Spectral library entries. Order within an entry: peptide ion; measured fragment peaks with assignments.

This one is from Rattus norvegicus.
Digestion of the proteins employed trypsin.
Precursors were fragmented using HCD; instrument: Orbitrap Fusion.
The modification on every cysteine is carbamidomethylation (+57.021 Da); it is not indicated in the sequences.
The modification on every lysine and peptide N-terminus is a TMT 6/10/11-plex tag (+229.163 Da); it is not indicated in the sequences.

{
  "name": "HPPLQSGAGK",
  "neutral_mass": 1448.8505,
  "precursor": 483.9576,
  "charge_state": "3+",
  "x": [120.0807,136.0756,158.0922,167.0814,167.1177,173.1496,175.1188,175.1562,176.1595,176.1650,183.1491,188.1594,195.0763,195.1126,229.1670,230.1701,232.6449,248.1807,248.1892,266.1499,267.1736,272.1719,280.2022,308.1967,323.7155,331.2179,337.7130,339.2025,339.2346,344.2141,346.2269,358.2290,365.2399,367.2298,376.2768,379.7214,386.2221,402.2563,408.2621,414.7331,433.2977,436.2548,445.2593,447.3122,451.7556,464.2823,490.3191,504.3346,505.3175,531.2982,538.7787,547.7836,561.3564,597.3177,645.3421,646.4231,646.8442,648.3882,674.4200,759.4200,776.4474,808.3917,811.4005,828.4559],
  "I": [9,4,9,8,6,7,29,5,9,4,8,6,22,4,4,82,15,63,5,9,36,7,9,6,12,8,13,5,14,4,4,5,5,100,21,6,4,6,4,10,40,10,4,4,8,15,6,14,4,10,6,5,18,11,9,5,4,35,11,13,5,7,5,4],
  "assignment": ["","","","","","","","","","","","","","","","tag ion","b_2++","","","","","","","int(PPL)","","","b_4++","int(PLQ)","a_1","","","","","b_1","y_1","y_6-H2O++","","","","","y_2","b_6-H2O++","b_6++","","","b_2","","y_3","","","","","y_4","","","a_4","","y_5","b_4","y_6-NH3","y_6","","",""]
}
Confidence in the match: secure